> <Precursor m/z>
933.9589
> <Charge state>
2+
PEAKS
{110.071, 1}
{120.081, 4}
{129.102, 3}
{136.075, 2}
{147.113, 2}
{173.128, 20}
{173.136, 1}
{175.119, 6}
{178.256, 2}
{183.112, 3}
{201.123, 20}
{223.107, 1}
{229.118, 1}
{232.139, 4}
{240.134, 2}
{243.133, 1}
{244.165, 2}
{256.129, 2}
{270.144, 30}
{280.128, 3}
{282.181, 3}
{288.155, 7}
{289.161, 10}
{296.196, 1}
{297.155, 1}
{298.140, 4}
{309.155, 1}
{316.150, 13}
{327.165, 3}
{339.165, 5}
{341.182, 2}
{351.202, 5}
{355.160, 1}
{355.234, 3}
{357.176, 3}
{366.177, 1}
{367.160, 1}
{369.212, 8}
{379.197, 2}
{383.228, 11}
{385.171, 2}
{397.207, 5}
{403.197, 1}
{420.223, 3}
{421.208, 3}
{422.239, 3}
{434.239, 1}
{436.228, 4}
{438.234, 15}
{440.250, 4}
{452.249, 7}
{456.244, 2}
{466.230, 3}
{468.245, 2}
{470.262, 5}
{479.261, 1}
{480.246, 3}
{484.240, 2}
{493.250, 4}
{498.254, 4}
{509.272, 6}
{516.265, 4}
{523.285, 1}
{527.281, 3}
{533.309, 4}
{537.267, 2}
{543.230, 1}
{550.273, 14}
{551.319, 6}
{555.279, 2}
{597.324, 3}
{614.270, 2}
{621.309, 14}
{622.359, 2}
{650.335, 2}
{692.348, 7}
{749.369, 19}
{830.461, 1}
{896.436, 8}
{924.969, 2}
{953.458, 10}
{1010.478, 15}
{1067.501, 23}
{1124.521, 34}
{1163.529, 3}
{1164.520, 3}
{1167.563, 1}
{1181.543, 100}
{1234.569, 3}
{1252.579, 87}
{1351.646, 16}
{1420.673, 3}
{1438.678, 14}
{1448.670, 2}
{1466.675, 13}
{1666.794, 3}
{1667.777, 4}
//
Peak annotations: {"120.081": "immonium F", "173.128": "a2", "175.119": "y1", "183.112": "b2-H2O", "201.123": "b2", "229.118": "internal IS[Formyl]", "232.139": "y2", "270.144": "b3-H2O", "288.155": "b3", "289.161": "y3", "298.140": "internal SIS[Formyl]-H2O", "316.150": "internal SIS[Formyl]", "383.228": "b4-H2O", "436.228": "y4", "493.250": "y5", "498.254": "b5-H2O", "516.265": "b5", "550.273": "y6", "597.324": "b6-H2O", "621.309": "y7", "692.348": "y8", "749.369": "y9", "896.436": "y10", "953.458": "y11", "1010.478": "y12", "1067.501": "y13", "1124.521": "y14", "1164.520": "y15-NH3", "1181.543": "y15", "1252.579": "y16", "1351.646": "y17", "1448.670": "y18-H2O", "1466.675": "y18", "1666.794": "y20"}
Likeliest peptide: SISIS[Formyl]VAGGGGGFGAAGGFGGR
Estimated probability: 0.90
PTMs: formylation on S5; Elemental formula: C80H123N25O27; Monoisotopic mass: 1865.9020 Da; Mass error: +0.7 ppm; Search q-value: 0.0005; Taxon: Homo sapiens; Measured neutral mass: 1865.903 Da; Order not shown by the fragments: S1-I2

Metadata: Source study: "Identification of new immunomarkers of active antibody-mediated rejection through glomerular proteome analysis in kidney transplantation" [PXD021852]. The biological source of the sample is Homo sapiens. Conditions of this sample: material: laser-microdissected glomeruli from FFPE kidney allograft biopsy. Enzymatic digestion was performed using trypsin. Instrument = Orbitrap Fusion Lumos.